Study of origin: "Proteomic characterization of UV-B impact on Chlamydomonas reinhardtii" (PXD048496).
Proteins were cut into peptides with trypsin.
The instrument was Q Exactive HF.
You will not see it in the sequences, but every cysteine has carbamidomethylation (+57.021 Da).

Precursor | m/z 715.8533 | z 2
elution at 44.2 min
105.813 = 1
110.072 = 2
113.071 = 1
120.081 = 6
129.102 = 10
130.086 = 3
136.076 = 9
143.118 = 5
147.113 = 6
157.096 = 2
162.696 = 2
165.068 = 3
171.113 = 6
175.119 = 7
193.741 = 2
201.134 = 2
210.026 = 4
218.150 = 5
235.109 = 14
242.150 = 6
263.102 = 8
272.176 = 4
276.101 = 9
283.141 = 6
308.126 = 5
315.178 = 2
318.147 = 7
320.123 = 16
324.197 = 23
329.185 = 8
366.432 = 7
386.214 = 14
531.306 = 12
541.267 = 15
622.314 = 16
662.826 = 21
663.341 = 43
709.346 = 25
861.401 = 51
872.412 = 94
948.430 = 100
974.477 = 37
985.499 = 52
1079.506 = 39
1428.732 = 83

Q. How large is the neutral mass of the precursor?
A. Computed: 1429.692 Da. Method: (m/z − 1.00728) × 2.

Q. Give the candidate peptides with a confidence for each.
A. GLM[+15.9949]QLYSFEQAK
Match probability: 99%

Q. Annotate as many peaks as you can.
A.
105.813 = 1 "none"
110.072 = 2 "none"
113.071 = 1 "none"
120.081 = 6 "imm. F"
129.102 = 10 "y1-18"
130.086 = 3 "y1-17"
136.076 = 9 "imm. Y"
143.118 = 5 "a2"
147.113 = 6 "y1"
157.096 = 2 "none"
162.696 = 2 "none"
165.068 = 3 "none"
171.113 = 6 "b2"
175.119 = 7 "none"
193.741 = 2 "none"
201.134 = 2 "none"
210.026 = 4 "none"
218.150 = 5 "y2"
235.109 = 14 "none"
242.150 = 6 "none"
263.102 = 8 "none"
272.176 = 4 "none"
276.101 = 9 "none"
283.141 = 6 "none"
308.126 = 5 "none"
315.178 = 2 "none"
318.147 = 7 "b3"
320.123 = 16 "none"
324.197 = 23 "none"
329.185 = 8 "y3-17"
366.432 = 7 "none"
386.214 = 14 "none"
531.306 = 12 "none"
541.267 = 15 "none"
622.314 = 16 "y5"
662.826 = 21 "none"
663.341 = 43 "none"
709.346 = 25 "y6"
861.401 = 51 "none"
872.412 = 94 "y7"
948.430 = 100 "none"
974.477 = 37 "none"
985.499 = 52 "y8"
1079.506 = 39 "none"
1428.732 = 83 "none"

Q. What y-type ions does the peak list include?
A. y1, y2, y5, y6, y7 and y8.

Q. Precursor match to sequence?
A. Against the calculated m/z of 715.8529, the error is +0.6 ppm.